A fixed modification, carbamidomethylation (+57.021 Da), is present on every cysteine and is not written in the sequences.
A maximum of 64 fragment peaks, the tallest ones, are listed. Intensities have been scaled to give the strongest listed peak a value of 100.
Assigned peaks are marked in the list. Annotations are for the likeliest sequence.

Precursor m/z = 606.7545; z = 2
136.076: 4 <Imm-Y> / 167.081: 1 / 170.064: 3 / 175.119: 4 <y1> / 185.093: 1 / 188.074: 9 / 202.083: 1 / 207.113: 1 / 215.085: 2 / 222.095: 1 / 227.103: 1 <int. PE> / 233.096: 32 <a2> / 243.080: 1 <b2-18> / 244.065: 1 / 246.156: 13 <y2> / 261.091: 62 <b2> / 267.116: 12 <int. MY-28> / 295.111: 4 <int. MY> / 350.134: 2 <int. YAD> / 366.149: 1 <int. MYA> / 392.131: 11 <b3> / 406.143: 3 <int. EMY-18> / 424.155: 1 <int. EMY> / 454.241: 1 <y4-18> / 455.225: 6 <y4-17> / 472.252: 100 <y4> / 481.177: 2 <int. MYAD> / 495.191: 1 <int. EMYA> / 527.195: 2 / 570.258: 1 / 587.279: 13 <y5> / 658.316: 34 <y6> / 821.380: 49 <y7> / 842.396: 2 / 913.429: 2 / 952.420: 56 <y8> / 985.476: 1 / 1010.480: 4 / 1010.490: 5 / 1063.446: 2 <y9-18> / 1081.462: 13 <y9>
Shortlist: {"MEMYADPEAR": 0.99}
Mods: none
Formula: C50H77N13O18S2
Calculated monoisotopic mass: 1211.4951 Da
Error: -0.5 ppm
Backbone bonds with an ion: 8 of 9
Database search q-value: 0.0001
Precursor neutral mass: 1211.494 Da

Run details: The study's record names Spodoptera frugiperda and Trichoplusia ni. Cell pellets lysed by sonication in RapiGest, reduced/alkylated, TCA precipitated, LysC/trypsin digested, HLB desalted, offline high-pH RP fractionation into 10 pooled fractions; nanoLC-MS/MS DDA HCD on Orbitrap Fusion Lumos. Experimental condition: strain: High Five; material: cells; extract: tryptic peptides, high pH reversed-phase prefractionated; method: MaxQuant Andromeda peak list, HCD FTMS. Proteolysis: trypsin. The peak lists were processed by MaxQuant, which moves fragments of known charge to their 1+ m/z.